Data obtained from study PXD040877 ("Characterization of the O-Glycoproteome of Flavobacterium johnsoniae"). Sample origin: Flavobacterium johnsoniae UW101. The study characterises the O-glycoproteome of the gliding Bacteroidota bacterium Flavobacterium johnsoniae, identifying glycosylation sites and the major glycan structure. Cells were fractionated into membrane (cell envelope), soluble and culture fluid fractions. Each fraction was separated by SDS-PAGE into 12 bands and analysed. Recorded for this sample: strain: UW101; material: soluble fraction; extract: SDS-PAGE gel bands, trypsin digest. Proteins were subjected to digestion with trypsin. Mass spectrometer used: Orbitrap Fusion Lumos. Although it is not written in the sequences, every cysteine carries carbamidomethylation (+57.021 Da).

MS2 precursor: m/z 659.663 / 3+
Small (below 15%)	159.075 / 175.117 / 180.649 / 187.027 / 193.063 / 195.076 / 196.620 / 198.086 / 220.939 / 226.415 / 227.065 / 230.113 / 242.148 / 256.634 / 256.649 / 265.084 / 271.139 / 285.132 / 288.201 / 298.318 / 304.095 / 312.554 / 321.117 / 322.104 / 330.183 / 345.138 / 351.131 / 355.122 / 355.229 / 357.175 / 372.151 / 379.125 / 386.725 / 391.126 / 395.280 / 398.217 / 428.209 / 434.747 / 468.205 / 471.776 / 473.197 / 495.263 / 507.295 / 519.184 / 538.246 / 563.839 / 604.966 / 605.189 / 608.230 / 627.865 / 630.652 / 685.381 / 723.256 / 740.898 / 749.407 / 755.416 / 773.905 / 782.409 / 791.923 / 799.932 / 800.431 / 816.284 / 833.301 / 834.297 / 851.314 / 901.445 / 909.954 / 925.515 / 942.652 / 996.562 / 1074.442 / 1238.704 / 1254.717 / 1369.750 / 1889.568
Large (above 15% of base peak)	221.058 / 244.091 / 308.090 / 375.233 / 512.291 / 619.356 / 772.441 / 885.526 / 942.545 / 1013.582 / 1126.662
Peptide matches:
* ASGM[Dioxidation]TQDQLAGILFHSLR (confidence 0.90)
Residues whose order the peaks leave open: A1-S2, G3-M4
Peak annotations: b_2+ (159.075); y_1+ (175.117); internal GM[Dioxidation]-CO (193.063); b_3-H2O+ (198.086); internal GM[Dioxidation] (221.058); internal TQ (230.113); internal QL (242.148); internal QD (244.091); y_4++ (256.649); internal M[Dioxidation]T (265.084); internal FH (285.132); y_2+ (288.201); internal GM[Dioxidation]T-H2O (304.095); internal SGM[Dioxidation] (308.090); internal GM[Dioxidation]T (322.104); y_5++ (330.183); internal TQD (345.138); a_4+ (351.131); internal LAGI (355.229); internal DQL (357.175); internal QDQ (372.151); y_3+ (375.233); b_4+ (379.125); y_6++ (386.725); internal LFH (398.217); internal DQLA (428.209); y_8++ (471.776); internal TQDQ (473.197); y_4-NH3+ (495.263); y_9++ (507.295); y_4+ (512.291); y_10++ (563.839); b_6+ (608.230); y_11-NH3++ (619.356); y_11++ (627.865); y_12++ (685.381); b_7+ (723.256); y_13-NH3++ (740.898); y_13++ (749.407); y_6-NH3+ (755.416); y_6+ (772.441); y_14++ (799.932); y_14++ 13C (800.431); b_8-H2O+ (833.301); b_8-H2O+ 13C (834.297); b_8+ (851.314); y_7+ (885.526); y_16-NH3++ (901.445); y_16++ (909.954); y_8-NH3+ (925.515); y_8+ (942.545); y_9-NH3+ (996.562); y_9+ (1013.582); b_11-H2O+ (1074.442); y_10+ (1126.662); y_11+ (1254.717); y_12+ (1369.750)